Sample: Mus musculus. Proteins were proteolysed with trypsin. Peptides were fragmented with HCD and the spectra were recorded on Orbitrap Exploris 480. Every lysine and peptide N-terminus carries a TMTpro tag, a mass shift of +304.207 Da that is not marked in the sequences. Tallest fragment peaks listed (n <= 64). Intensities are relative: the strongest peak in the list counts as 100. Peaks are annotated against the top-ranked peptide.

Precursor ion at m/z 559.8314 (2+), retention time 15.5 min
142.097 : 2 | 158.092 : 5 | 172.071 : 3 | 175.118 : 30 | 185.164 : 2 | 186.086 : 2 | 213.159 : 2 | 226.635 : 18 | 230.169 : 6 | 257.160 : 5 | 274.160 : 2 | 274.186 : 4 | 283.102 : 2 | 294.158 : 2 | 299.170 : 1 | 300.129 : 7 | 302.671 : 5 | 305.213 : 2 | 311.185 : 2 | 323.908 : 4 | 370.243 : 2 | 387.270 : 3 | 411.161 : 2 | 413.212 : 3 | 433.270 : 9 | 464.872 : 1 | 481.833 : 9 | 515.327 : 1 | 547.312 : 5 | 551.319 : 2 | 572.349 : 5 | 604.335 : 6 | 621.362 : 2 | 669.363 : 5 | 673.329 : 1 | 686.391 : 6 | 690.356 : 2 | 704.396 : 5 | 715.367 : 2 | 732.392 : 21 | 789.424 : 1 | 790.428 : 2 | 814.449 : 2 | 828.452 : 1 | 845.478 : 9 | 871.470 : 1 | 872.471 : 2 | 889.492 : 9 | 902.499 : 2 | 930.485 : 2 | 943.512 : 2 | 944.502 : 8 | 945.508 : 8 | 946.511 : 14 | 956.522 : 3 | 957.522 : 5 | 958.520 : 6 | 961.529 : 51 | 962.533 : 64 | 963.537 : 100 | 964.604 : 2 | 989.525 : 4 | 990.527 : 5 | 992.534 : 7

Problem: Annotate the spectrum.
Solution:
y1	175.118
b4	732.392
b5	845.478
b1	433.270
internal NGQ	300.129
y6	686.391
b3	604.335
a4	704.396
y6-NH3	669.363
y1-NH3	158.092
y5	572.349
y2-NH3	257.160
b2	547.312
y2	274.186
internal NGQL	413.212
y3	387.270
whole tag	305.213
prec-NH3(2+)	551.319
y3-NH3	370.243
b4-NH3	715.367
y4	515.327
internal GQL	299.170
b5-NH3	828.452

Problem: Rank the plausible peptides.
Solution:
  QNGQLVR 0.99